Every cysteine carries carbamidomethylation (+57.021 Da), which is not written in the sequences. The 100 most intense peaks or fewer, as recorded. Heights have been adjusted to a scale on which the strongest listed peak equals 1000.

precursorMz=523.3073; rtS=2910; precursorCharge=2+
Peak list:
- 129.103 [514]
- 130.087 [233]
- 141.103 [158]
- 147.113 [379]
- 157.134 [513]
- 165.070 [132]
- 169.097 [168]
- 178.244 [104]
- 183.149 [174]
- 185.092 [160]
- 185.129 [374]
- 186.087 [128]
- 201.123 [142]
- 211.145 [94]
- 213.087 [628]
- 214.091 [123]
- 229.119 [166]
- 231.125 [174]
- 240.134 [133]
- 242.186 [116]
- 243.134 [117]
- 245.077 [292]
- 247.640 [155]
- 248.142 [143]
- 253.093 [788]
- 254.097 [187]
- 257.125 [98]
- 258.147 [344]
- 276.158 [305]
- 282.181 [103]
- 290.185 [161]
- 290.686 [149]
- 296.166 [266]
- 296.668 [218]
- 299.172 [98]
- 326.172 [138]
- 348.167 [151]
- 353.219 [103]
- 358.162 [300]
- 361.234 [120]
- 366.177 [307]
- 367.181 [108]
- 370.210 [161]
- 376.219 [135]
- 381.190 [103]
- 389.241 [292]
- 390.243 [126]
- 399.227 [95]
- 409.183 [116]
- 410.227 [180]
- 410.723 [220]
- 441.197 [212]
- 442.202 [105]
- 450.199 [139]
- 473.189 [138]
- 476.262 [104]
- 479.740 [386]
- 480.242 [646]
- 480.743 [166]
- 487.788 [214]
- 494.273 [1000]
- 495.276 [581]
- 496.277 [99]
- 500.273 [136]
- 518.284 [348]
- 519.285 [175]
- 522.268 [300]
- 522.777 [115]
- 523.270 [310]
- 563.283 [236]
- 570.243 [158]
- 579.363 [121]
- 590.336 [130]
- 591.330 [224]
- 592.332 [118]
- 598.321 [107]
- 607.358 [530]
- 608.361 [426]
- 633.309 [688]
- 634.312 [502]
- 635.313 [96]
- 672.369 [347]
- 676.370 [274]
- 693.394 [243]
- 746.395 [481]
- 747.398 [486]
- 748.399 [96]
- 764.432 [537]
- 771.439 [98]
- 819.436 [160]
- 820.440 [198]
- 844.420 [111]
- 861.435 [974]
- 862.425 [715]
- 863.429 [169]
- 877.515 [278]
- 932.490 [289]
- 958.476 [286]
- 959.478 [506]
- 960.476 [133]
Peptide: APIAGFITQK
Certainty: 99%
Runners-up: none
Molecular formula: C49H80N12O13
Precursor mass error: +3.1 ppm
Matched intensity: 17%
Bond coverage: 7 of 9
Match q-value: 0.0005
Fragment ions: y7 = 764.432 | y1-H2O = 129.103 | y7-NH3 = 747.398 | y1 = 147.113 | y2-NH3 = 258.147 | y8 = 877.515 | y6-NH3 = 676.370 | y6 = 693.394 | y1-NH3 = 130.087 | y9++ = 487.788 | b2 = 169.097 | a2 = 141.103 | y3 = 376.219 | b3 = 282.181 | b4 = 353.219 | b8 = 771.439 | y7-NH3 M+1 = 748.399
Probable co-eluting peptide: LKHDIPDLDELEK, charge 3, m/z 522.28; its peaks: b2 = 242.186 | y2 = 276.158 | y3 = 389.241 | b4 = 494.273 | y4 = 518.284 | b5 = 607.358 | y5 = 633.309 | y6 = 746.395 | b7 = 819.436 | y8 = 958.476

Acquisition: Sample from Moorella thermoacetica ATCC 39073. Sample conditions: strain: ATCC 39073. Protein cleavage by trypsin. The instrument was Orbitrap Fusion Lumos, and the fragmentation method was HCD.